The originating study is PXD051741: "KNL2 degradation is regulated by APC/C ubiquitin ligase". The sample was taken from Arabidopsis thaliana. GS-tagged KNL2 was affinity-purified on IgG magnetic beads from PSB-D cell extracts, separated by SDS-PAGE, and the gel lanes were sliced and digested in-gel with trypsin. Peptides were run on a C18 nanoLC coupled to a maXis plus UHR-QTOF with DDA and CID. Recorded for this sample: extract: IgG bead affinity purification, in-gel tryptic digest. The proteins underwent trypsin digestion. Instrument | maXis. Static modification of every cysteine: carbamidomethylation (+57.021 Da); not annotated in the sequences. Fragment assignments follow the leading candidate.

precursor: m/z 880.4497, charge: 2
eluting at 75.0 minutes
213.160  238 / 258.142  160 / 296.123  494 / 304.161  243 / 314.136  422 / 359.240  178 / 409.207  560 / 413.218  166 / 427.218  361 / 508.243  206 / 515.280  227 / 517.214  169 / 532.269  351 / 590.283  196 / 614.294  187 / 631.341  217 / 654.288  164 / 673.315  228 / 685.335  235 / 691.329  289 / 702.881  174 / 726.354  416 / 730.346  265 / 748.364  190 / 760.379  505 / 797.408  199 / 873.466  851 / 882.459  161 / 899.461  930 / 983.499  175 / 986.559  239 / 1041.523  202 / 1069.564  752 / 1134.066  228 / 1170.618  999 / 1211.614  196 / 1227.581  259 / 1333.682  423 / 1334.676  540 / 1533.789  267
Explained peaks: 296.123 is b3-H2O | 314.136 is b3 | 409.207 is b4-H2O | 427.218 is b4 | 590.283 is b5 | 614.294 is y4 | 673.315 is b6-H2O | 685.335 is y5 | 691.329 is b6 | 730.346 is b7-H2O | 748.364 is b7 | 899.461 is y7 | 1069.564 is y9 | 1170.618 is y10 | 1333.682 is y11 | 1334.676 is y11 iso1 | 1533.789 is y13
Ranked matches: {"(+26.02)-EASIYTGITIAEYFR": "90%"}
Modifications: an acetaldehyde adduct on the N-terminus; Monoisotopic mass: 1758.8829 Da; Mass error: +1.1 ppm; Explained intensity: 55%; Cleavages seen: 9 of 14; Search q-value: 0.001; Precursor neutral mass: 1758.885 Da